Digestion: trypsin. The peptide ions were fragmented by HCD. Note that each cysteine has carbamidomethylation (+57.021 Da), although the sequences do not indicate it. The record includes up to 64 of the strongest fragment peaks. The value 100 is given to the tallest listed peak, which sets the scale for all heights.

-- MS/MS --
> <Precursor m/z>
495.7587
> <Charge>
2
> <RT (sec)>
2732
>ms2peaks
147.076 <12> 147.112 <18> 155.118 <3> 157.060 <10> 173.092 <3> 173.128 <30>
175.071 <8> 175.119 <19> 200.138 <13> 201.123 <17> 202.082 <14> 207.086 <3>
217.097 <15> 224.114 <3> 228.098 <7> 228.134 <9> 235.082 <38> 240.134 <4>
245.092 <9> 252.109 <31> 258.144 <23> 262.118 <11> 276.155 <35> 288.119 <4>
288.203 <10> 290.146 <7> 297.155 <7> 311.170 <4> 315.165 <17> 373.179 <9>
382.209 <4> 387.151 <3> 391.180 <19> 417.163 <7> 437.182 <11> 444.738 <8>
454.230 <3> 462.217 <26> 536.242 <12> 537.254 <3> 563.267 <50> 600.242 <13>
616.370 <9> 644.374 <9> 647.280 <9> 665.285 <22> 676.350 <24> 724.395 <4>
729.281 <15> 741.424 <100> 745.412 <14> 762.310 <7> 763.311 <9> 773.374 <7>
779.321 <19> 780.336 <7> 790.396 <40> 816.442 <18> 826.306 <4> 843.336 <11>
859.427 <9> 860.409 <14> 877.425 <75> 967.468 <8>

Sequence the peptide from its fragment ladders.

The neutral mass of the precursor (m/z 495.7587, 2+) is 989.503 Da.

y ions in order from the C-terminus, measured from water plus a proton (19.018):
y1 147.112: +128.094 = K
y2 276.155: +129.043 = E
y3 391.180: +115.025 = D
y4 462.217: +71.037 = A
y5 563.267: +101.050 = T
y6 676.350: +113.083 = L/I
y7 790.396: +114.046 = N
y8 877.425: +87.029 = S
MH+ - last y ion: 113.09 = L/I

b series (read from the N-terminus; start 1.007, a proton):
b2 201.123: +200.116 = a gap, perhaps L/I + S, or T + V
b3 315.165: +114.042 = N

Answer: the peptide is ISNLTADEK, with calculated mass 989.503 Da. The steps do not tell L from I, so the letters chosen there are not shown by the ladders.

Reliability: almost certain
Matched peaks: 877.425 is y8; 563.267 is y5; 790.396 is y7; 276.155 is y2; 173.128 is a2; 462.217 is y4; 676.350 is y6; 258.144 is y2-H2O; 391.180 is y3; 147.112 is y1; 201.123 is b2; 315.165 is b3; 202.082 is int SN; 200.138 is int NL-CO; 228.134 is int NL; 773.374 is y7-NH3; 297.155 is b3-H2O; 417.163 is int TADE; 288.119 is int TAD; 173.092 is int TA